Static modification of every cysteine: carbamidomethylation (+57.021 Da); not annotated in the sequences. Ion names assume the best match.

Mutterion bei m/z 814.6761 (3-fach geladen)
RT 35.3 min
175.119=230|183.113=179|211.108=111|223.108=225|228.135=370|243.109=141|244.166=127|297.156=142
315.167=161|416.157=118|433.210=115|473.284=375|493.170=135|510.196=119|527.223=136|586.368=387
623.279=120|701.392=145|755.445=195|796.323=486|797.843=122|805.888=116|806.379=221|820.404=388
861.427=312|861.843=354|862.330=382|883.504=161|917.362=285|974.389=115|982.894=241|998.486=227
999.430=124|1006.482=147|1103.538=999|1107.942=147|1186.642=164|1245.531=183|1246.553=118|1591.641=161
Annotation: 175.119 y1 +R; 473.284 y5; 586.368 y6 +I; 701.392 y7 +D; 861.427 y8 +C; 998.486 y9 +H; 623.279 y11(2+) +SC; 1591.641 y14 +GCE; 796.323 y14(2+); 861.843 y15(2+) +M; 982.894 y17(2+) +NQ; 1107.942 y19(2+) +SY; 228.135 b2 +LN; 315.167 b3 +S; 917.362 y16-17(2+); 974.389 y17-17(2+); 211.108 b2-17; 297.156 b3-18; 243.109 int. NQ
Assignment: LNSYNQMGCESCHCDIGGALR, 99%
Chemical formula: C96H152N32O35S4; Monoisotopic mass: 2440.9981 Da; Error: +3.4 ppm; Share of listed intensity explained: 50%; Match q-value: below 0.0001; Precursor neutral mass: 2441.006 Da; Order not fixed by the main ion series: L1-N2, N5-Q6, G8-E10, S11-C12, G17-L20

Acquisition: Enzyme: trypsin. For these spectra the fragmentation method was HCD.